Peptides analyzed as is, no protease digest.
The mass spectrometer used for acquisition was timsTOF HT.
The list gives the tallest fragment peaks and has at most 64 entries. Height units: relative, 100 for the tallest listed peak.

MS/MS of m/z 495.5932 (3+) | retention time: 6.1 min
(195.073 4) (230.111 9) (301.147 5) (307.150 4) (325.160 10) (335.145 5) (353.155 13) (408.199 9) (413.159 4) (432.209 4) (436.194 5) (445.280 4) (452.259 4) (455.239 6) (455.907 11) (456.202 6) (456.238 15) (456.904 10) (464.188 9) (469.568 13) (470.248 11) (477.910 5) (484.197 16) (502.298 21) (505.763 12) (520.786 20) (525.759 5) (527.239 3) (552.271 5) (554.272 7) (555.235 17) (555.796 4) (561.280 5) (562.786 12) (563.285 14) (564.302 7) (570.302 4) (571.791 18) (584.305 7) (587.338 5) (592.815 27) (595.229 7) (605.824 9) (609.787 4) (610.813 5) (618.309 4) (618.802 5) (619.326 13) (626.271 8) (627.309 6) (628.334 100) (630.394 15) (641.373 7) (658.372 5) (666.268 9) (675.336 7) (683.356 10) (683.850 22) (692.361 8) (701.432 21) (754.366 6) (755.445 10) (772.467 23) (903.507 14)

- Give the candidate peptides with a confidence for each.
  #1 TQAGSHMAAKGKANL - 99%

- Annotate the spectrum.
  230.111 (b2), 301.147 (b3), 353.155 (internal AGSH), 413.159 (internal GSHM), 445.280 (y4), 452.259 (y9²⁺), 502.298 (y5), 520.786 (y10²⁺), 555.796 (y11-NH3²⁺), 564.302 (y11²⁺), 584.305 (y12-NH3²⁺), 592.815 (y12²⁺), 619.326 (y13-H2O²⁺), 628.334 (y13²⁺), 630.394 (y6), 683.356 (y14-H2O²⁺), 683.850 (y14-NH3²⁺), 692.361 (y14²⁺), 701.432 (y7), 755.445 (y8-NH3), 772.467 (y8), 903.507 (y9)